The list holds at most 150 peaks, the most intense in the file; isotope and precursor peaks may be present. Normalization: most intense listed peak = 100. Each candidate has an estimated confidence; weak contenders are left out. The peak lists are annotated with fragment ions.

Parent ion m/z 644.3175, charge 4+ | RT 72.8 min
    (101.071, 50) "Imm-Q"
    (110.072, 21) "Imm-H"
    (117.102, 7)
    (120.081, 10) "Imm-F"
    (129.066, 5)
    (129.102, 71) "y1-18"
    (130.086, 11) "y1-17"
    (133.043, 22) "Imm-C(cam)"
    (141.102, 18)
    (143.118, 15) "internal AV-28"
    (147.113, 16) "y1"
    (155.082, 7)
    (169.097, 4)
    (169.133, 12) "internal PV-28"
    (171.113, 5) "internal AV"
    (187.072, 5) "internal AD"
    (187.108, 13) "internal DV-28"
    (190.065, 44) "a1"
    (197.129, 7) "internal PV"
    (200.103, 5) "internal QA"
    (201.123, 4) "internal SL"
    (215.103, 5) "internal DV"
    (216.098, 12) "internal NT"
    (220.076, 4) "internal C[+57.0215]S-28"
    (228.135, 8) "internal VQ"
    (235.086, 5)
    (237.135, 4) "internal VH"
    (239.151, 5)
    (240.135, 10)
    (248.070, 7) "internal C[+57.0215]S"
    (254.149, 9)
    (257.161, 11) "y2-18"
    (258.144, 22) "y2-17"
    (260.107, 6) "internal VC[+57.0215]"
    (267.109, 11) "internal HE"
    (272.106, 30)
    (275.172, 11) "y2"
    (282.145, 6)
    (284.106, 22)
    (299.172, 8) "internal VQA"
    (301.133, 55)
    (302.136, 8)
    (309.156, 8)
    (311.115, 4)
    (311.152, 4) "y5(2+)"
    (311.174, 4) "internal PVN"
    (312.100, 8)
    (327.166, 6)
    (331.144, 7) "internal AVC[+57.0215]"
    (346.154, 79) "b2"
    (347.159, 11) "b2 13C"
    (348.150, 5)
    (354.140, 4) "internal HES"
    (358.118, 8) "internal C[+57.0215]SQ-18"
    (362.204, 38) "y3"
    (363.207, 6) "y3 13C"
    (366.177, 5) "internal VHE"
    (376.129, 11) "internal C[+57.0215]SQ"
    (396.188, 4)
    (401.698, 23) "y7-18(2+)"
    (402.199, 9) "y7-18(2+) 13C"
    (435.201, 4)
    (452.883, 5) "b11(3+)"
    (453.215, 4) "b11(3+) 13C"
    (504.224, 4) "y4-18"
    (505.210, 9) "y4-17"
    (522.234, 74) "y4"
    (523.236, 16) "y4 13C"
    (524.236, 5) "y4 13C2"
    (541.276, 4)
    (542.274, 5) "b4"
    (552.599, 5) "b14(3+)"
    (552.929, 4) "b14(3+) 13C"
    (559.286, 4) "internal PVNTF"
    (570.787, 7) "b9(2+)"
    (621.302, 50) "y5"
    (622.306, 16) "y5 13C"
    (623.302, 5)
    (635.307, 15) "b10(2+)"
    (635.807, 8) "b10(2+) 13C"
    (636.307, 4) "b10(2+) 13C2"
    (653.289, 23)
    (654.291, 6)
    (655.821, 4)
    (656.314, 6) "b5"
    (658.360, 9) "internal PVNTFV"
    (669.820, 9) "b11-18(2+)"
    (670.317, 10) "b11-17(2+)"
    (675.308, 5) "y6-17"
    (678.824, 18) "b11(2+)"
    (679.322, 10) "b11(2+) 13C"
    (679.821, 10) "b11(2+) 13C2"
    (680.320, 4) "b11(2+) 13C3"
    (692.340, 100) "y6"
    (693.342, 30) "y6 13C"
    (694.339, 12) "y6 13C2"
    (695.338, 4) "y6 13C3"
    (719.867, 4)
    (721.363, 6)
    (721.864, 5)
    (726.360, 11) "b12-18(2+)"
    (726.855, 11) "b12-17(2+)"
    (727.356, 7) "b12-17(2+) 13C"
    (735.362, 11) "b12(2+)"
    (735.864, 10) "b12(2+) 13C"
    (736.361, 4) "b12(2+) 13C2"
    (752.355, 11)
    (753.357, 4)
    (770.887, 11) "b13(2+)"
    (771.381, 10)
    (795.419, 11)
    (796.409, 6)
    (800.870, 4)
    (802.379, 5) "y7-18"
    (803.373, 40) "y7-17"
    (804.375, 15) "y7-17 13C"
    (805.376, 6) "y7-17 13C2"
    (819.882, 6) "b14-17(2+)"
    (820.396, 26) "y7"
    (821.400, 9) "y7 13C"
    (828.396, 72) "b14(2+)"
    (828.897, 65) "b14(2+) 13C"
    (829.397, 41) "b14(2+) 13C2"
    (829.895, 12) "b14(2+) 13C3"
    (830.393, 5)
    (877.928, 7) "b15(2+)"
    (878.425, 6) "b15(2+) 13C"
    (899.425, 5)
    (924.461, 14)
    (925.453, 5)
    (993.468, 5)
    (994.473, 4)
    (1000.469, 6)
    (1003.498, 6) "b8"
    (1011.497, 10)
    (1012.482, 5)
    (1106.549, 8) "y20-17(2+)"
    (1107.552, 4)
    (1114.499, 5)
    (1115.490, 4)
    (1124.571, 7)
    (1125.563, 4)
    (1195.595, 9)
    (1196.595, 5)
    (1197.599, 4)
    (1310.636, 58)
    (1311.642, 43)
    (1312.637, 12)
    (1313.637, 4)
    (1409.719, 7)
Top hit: [+57.0215]-C[+57.0215]KPVNTFVHESLADVQAVC[+57.0215]SQK, about even, 55%; alternatively C[+57.0215]K[+57.0215]PVNTFVHESLADVQAVC[+57.0215]SQK, less likely, 15%
The doubt is over which residue is modified.
Measured neutral mass: 2573.241 Da

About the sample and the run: Organisms in this study: Escherichia coli and Homo sapiens. Sample conditions: strain: HEK-293; material: cells; method: Q Exactive, data-dependent HCD, unlabeled. Proteolysis was carried out with trypsin. Peptides were fragmented with HCD.